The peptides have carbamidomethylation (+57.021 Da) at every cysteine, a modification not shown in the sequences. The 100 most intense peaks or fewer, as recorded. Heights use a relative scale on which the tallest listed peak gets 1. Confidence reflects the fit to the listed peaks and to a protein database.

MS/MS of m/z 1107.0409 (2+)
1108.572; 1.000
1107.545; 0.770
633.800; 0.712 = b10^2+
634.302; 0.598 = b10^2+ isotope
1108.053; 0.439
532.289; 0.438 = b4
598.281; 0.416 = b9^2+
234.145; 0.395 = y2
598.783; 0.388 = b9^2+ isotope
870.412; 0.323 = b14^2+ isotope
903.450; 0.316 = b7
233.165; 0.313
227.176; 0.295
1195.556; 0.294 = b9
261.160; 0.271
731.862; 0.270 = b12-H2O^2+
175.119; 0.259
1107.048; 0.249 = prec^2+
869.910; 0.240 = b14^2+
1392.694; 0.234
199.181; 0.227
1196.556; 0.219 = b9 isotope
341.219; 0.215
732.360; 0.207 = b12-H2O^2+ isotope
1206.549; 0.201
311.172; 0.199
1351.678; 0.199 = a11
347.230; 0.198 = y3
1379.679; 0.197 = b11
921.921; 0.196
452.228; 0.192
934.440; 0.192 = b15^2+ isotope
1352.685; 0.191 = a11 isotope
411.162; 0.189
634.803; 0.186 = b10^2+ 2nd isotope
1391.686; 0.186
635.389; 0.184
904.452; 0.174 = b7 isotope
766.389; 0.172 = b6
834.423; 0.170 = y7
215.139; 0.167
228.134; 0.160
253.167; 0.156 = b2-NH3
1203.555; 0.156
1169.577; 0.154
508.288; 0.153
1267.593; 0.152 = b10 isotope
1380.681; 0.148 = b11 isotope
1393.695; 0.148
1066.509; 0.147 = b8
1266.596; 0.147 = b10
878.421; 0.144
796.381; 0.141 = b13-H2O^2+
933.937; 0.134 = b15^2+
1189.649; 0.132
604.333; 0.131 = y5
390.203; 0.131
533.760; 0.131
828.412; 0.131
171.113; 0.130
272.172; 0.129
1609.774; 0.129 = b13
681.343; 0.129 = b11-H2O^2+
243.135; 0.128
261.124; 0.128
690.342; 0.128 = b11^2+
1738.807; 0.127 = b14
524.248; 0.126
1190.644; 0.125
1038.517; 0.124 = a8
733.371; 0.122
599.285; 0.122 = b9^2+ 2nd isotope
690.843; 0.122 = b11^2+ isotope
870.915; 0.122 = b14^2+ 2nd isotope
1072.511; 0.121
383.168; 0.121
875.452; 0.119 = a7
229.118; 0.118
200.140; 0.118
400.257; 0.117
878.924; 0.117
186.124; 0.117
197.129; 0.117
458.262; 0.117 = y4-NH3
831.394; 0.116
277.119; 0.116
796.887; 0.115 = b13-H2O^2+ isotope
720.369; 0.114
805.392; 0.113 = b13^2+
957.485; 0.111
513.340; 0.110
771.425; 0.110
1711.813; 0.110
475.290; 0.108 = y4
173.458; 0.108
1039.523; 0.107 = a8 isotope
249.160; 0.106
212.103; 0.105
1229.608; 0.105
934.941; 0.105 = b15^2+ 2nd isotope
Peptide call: LRFDFSHYEALTEEQLSK
Match confidence: probable, 90%
Modifications: none
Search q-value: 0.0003
Stretches of unproven order: L1-D4, F5-S6, T12-E13, S17-K18

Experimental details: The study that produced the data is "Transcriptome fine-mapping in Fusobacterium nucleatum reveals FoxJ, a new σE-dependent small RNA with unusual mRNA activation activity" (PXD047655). Biological source: Fusobacterium nucleatum subsp. nucleatum ATCC 23726. Recorded for this sample: strain: ATCC 23726; material: cells; genome: NZ_CP028109.1. Protein cleavage by trypsin. Mass spectrometer Orbitrap Fusion, fragmentation HCD.